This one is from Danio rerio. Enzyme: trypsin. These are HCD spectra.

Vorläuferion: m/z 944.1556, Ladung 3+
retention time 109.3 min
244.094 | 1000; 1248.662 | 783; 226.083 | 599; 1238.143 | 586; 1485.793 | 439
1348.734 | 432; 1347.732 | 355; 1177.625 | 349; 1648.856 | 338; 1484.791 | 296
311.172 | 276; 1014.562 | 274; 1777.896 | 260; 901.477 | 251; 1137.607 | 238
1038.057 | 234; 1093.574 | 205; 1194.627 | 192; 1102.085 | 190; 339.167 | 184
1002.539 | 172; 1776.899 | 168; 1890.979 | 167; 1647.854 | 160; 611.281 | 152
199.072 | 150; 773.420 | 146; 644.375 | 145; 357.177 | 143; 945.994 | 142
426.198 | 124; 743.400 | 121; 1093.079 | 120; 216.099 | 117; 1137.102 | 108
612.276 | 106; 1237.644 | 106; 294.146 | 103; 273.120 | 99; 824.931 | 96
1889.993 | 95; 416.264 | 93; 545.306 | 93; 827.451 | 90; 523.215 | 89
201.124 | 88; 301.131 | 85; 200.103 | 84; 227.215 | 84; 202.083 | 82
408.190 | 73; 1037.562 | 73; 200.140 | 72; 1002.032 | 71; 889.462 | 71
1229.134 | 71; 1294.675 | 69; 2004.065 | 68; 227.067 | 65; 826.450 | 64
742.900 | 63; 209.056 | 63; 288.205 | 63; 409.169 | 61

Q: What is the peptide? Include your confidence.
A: ENISNAQALLEYHVAYLQEVEQLR, confident

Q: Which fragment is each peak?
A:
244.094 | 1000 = b2; 1248.662 | 783 = y10; 226.083 | 599 = b2-H2O; 1238.143 | 586 = ?; 1485.793 | 439 = y12 isotope
1348.734 | 432 = y11 isotope; 1347.732 | 355 = y11; 1177.625 | 349 = y9; 1648.856 | 338 = ?; 1484.791 | 296 = y12
311.172 | 276 = ?; 1014.562 | 274 = y8; 1777.896 | 260 = y14 isotope; 901.477 | 251 = y7; 1137.607 | 238 = y19++ isotope
1038.057 | 234 = ?; 1093.574 | 205 = y18-NH3++ isotope; 1194.627 | 192 = ?; 1102.085 | 190 = ?; 339.167 | 184 = b3-H2O
1002.539 | 172 = ?; 1776.899 | 168 = y14; 1890.979 | 167 = ?; 1647.854 | 160 = y13; 611.281 | 152 = b6-H2O
199.072 | 150 = ?; 773.420 | 146 = y6; 644.375 | 145 = y5; 357.177 | 143 = b3; 945.994 | 142 = ?
426.198 | 124 = b4-H2O; 743.400 | 121 = ?; 1093.079 | 120 = y18-NH3++; 216.099 | 117 = a2; 1137.102 | 108 = y19++
612.276 | 106 = ?; 1237.644 | 106 = y21++; 294.146 | 103 = ?; 273.120 | 99 = SNA internal; 824.931 | 96 = ?
1889.993 | 95 = y15; 416.264 | 93 = y3; 545.306 | 93 = y4; 827.451 | 90 = ?; 523.215 | 89 = ?
201.124 | 88 = IS internal; 301.131 | 85 = YH internal; 200.103 | 84 = AQ internal; 227.215 | 84 = ?; 202.083 | 82 = SN internal
408.190 | 73 = ?; 1037.562 | 73 = y17++; 200.140 | 72 = ?; 1002.032 | 71 = y16++; 889.462 | 71 = ?
1229.134 | 71 = y21-NH3++; 1294.675 | 69 = ?; 2004.065 | 68 = ?; 227.067 | 65 = b2-NH3; 826.450 | 64 = ?
742.900 | 63 = y12++; 209.056 | 63 = ?; 288.205 | 63 = y2; 409.169 | 61 = ?

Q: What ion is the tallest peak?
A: mz=244.094; ion=b2; description=the first 2 residues (EN), charge 1+

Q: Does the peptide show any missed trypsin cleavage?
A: No, none.

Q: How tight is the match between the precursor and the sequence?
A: Against the calculated m/z of 944.1505, the error is +5.4 ppm.

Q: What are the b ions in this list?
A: b2 and b3.